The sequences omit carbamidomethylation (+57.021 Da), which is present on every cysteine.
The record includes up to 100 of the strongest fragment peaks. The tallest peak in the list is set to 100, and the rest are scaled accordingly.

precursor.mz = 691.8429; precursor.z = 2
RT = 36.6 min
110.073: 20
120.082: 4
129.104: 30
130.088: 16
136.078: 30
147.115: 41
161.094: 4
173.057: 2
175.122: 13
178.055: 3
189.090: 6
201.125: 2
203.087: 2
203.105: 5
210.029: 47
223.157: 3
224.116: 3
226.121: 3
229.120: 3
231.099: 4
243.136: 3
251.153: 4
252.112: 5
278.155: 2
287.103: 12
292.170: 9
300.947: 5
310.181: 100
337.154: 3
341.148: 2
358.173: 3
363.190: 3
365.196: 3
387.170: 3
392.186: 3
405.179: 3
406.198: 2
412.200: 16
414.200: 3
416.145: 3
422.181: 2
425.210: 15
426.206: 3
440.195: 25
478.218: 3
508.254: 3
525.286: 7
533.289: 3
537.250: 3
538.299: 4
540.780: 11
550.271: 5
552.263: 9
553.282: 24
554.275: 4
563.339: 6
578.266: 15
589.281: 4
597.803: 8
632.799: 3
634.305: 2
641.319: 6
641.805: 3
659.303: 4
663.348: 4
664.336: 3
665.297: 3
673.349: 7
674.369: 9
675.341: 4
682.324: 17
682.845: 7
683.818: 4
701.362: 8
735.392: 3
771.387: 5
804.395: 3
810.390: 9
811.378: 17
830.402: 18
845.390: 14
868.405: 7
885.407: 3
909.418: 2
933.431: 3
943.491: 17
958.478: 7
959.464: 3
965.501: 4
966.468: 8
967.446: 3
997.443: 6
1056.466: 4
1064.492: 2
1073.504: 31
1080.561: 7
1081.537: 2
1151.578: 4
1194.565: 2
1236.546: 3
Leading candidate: TSNHIEYIDYK
Certainty: 99%
Alternative assignments: none
Modifications: none; Formula: C62H91N15O21; Share of listed intensity explained: 62%; Backbone bonds with an ion: 10 of 10; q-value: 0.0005; Organism: Brochothrix thermosphacta; Observed mass: 1381.671 Da
Annotation:
imm(H)	110.07
y1-H2O	129.10
y1-NH3	130.09
imm(Y)	136.08
y1	147.12
a2	161.09
b2	189.09
internal ID-CO	201.13
internal HI-CO	223.16
internal NH-CO	224.12
internal ID	229.12
internal IE	243.14
internal HI	251.15
internal NH	252.11
y2-H2O	292.17
y2	310.18
internal NHI	365.20
internal YID	392.19
a4	412.20
b4-H2O	422.18
y3	425.21
b4	440.20
a5	525.29
y4	538.30
y8^2	540.78
b5	553.28
y9^2	597.80
y10-NH3^2	632.80
y10^2	641.32
b6-NH3	665.30
b6	682.32
y5	701.36
y6	830.40
b7	845.39
y7	943.49
b8	958.48
b9	1073.50
y8	1080.56

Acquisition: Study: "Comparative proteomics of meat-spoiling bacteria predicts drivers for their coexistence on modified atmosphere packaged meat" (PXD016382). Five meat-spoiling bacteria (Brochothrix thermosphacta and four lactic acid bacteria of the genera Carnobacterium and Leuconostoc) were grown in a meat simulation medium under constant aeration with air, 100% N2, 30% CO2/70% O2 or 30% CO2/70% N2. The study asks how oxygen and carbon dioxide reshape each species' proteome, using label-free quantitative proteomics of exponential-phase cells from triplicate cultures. The sample: material: bacterial cells; medium: meat simulation medium; time: exponential growth phase. Proteolysis was carried out with trypsin. Fragmentation: HCD; instrument: Q Exactive HF-X.